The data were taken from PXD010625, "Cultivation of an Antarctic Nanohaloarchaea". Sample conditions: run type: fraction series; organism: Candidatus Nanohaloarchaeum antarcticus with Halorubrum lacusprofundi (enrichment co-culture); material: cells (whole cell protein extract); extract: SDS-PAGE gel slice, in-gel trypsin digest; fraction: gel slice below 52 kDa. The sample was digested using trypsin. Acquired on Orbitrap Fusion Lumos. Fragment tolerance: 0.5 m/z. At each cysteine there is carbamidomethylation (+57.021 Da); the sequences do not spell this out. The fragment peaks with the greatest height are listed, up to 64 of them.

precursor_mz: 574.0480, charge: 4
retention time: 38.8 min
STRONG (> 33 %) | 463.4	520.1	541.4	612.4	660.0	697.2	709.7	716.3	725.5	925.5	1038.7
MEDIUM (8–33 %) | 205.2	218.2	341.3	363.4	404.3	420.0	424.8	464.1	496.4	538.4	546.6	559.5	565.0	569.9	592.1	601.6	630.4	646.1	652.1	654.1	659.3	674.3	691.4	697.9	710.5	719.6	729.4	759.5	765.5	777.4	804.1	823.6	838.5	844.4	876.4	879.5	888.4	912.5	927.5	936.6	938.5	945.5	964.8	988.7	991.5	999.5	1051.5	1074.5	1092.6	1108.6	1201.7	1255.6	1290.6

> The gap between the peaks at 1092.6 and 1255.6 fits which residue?
The observed gap, 163.0, agrees with the residue mass of tyrosine (Y), 163.1.

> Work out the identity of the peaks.
ion	m/z
y9	925.5
y20+++ or b20+++	716.3
y6	612.4
y7	725.5
y10++	520.1
y13++	709.7
y9++	463.4
y19+++	697.2
y10 or b19++	1038.7
y5	541.4
y8	838.5
y11++	601.6
b7	777.4
b10	1092.6
b9	991.5
y12++	652.1
b2	205.2
y15++	823.6
y4	404.3
y7++	363.4
b6-H2O or y17+++	630.4
prec-H2O++++	569.9
b8	876.4
b10-H2O or b20++	1074.5
b11	1255.6
y2	218.2
y8++	420.0
y18++	988.7
b9++	496.4
b13-H2O++	719.6
y11	1201.7

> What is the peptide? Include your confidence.
FGLSDKEVDTYLSLLAHGEAK, probability 0.99